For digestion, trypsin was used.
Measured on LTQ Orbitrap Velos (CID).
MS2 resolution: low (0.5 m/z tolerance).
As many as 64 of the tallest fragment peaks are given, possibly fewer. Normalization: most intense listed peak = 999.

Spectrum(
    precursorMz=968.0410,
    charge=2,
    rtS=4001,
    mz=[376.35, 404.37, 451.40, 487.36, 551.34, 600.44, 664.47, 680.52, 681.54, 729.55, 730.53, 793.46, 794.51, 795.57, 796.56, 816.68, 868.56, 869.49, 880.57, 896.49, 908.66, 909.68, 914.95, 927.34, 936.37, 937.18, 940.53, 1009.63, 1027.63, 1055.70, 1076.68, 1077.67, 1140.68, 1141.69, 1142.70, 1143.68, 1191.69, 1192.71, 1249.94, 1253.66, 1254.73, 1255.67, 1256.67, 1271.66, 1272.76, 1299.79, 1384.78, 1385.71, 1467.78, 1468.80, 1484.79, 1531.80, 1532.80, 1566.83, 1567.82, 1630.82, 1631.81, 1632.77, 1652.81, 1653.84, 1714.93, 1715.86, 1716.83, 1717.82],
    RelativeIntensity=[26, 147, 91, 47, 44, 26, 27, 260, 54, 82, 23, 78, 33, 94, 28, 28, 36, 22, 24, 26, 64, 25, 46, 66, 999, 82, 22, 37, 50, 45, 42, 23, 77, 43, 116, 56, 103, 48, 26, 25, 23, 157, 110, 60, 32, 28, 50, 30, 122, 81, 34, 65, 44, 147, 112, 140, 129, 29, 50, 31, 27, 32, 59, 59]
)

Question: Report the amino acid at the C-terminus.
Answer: Lysine, K.

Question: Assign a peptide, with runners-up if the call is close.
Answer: (+304.21)-VM(+15.99)LESFIDTQK(+304.21), 99%

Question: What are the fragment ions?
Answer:
- y1 +K(+304.21), 451.40
- y3 +TQ, 680.52
- y4 +D, 795.57
- y5 +I, 908.66
- y6 +F, 1055.70
- y7 +S, 1142.70
- y8 +E, 1271.66
- y9 +L, 1384.78
- y10 +M(+15.99), 1531.80
- b1 +(+304.21)-V, 404.37
- b2 +M(+15.99), 551.34
- b3 +L, 664.47
- b4 +E, 793.46
- b5 +S, 880.57
- b6 +F, 1027.63
- b7 +I, 1140.68
- b8 +D, 1255.67
- b10 +TQ, 1484.79
- y8-H2O, 1253.66
- b6-H2O, 1009.63
- b10-NH3, 1467.78
- a1, 376.35
- y3 isotope, 681.54
- b4 isotope, 794.51
- y4 isotope, 796.56
- y5 isotope, 909.68
- b7 isotope, 1141.69
- y7 isotope, 1143.68
- b8 isotope, 1256.67
- y8 isotope, 1272.76
- y9 isotope, 1385.71
- b10-NH3 isotope, 1468.80
- y10 isotope, 1532.80

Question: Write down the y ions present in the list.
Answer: y1, y3, y4, y5, y6, y7, y8, y9 and y10.

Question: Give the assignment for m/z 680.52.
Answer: m/z 680.52 represents y3, namely the last 3 residues (TQK), charge 1+.

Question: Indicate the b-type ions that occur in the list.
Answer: b1, b2, b3, b4, b5, b6, b7, b8 and b10.